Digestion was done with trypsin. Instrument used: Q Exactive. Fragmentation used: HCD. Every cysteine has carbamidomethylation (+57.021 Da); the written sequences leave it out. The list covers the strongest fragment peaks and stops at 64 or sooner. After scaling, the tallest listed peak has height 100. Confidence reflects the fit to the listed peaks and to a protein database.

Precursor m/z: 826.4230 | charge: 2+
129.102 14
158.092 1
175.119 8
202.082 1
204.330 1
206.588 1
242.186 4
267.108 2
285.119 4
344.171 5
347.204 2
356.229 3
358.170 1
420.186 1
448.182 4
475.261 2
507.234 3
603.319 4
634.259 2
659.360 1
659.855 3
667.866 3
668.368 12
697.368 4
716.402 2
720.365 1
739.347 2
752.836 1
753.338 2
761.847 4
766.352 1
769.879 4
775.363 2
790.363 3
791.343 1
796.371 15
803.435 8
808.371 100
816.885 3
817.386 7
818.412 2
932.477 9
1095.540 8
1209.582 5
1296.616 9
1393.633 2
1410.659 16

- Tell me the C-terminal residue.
  Arginine, R.

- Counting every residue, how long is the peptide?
  14 residues long.

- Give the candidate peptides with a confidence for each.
  LKNSNYESIQQTAR, 99%

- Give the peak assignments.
  175.119: y1
347.204: y3
475.261: y4
603.319: y5
716.402: y6
803.435: y7
932.477: y8
1095.540: y9
1209.582: y10
1296.616: y11
1410.659: y12
769.879: y13++
242.186: b2
356.229: b3
720.365: b6
158.092: y1-NH3
1393.633: y12-NH3
358.170: internal QQT

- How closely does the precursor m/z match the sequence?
  m/z (calc) = 826.4236; error = -0.7 ppm.

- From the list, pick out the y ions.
  y1, y3, y4, y5, y6, y7, y8, y9, y10, y11, y12 and y13.

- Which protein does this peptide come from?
  Protein phosphatase PTC7 homolog (PPTC7, Q8NI37), residues 241 to 254.

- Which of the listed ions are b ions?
  b2, b3 and b6.